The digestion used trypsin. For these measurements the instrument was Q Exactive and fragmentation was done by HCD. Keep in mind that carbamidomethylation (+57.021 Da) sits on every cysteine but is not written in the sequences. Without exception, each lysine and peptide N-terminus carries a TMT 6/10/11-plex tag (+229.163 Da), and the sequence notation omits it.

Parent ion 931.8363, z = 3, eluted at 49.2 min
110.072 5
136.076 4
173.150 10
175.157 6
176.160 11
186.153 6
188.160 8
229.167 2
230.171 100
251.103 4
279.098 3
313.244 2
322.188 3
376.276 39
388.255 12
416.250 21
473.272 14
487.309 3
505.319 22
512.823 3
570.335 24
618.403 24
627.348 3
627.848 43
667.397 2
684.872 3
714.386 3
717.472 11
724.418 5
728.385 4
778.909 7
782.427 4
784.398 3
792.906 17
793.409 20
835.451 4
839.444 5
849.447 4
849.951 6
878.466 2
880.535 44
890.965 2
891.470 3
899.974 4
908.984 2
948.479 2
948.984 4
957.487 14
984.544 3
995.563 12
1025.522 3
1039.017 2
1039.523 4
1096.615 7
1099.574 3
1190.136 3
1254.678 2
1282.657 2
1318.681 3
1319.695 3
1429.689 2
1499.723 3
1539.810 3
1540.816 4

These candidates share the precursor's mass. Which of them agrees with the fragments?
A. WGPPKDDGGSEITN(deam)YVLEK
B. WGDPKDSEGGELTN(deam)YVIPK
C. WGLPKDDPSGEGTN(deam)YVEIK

Answer: A

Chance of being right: 99%
Peaks accounted for:
ion	m/z
y1	376.28
y2	505.32
y3	618.40
y4	717.47
y5	880.54
y6	995.56
y7	1096.62
y12	1539.81
b1	416.25
b2	473.27
b5²⁺	512.82
b6²⁺	570.34
b7²⁺	627.85
b9²⁺	684.87
b10²⁺	728.39
b11²⁺	792.91
b12²⁺	849.45
b13²⁺	899.97
b14²⁺	957.49
b15²⁺	1039.02
y2-H2O	487.31
b11-NH3²⁺	784.40
b13-H2O²⁺	890.97
b14-H2O²⁺	948.48
a1	388.26
internal N(deam)Y-CO	251.10
internal N(deam)Y	279.10
internal PPKD	667.40
internal PPKDD	782.43
internal PPKDDG	839.44
immonium Y	136.08
cleaved tag	230.17
b11²⁺ isotope	793.41
b12²⁺ isotope	849.95
b13-H2O²⁺ isotope	891.47
b14-H2O²⁺ isotope	948.98
b15²⁺ isotope	1039.52
y12 isotope	1540.82